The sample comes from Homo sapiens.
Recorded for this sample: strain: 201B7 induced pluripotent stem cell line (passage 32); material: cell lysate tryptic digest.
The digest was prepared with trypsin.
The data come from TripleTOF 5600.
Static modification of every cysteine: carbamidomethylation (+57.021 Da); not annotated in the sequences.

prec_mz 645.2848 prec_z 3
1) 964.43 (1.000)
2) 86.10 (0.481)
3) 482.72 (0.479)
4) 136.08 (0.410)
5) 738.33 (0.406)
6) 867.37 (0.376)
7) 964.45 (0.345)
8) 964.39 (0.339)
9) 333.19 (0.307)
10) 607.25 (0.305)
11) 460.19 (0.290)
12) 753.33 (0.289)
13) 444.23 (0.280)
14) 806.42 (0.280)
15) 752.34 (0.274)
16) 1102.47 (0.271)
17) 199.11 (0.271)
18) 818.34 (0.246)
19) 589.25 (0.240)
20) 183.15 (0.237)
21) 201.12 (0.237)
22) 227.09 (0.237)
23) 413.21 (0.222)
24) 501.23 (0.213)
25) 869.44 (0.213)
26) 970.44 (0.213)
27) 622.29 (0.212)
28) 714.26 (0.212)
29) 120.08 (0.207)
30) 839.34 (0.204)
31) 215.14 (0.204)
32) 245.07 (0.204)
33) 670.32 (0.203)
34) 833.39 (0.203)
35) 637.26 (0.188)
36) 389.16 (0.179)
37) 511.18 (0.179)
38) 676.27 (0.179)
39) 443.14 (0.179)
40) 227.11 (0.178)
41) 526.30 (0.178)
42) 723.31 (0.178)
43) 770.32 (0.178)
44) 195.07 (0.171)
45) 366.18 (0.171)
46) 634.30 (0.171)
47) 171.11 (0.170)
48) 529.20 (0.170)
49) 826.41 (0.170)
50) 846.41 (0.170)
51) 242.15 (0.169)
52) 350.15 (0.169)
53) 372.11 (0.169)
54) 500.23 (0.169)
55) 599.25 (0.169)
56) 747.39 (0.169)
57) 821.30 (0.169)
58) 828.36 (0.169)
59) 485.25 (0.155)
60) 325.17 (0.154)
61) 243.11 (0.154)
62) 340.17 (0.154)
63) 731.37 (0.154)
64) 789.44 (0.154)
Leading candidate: QEMAFYSLPEFEEWK (highly likely)
Modifications: none | Calculated mass: 1932.8604 Da | Precursor mass error: -14.4 ppm | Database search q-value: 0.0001 | Species: Homo sapiens | Order not shown by the fragments: Q1-A4, S7-L8, P9-E10, F11-E13, W14-K15
Assignments: 333.19 is y2, 738.33 is y5, 964.45 is y7, 482.72 is y7++, 460.19 is b4, 607.25 is b5, 770.32 is b6, 970.44 is b8, 444.23 is y3-H2O, 589.25 is b5-H2O, 839.34 is b7-H2O, 818.34 is internal PEFEEW, 86.10 is L/I immonium, 120.08 is F immonium, 136.08 is Y immonium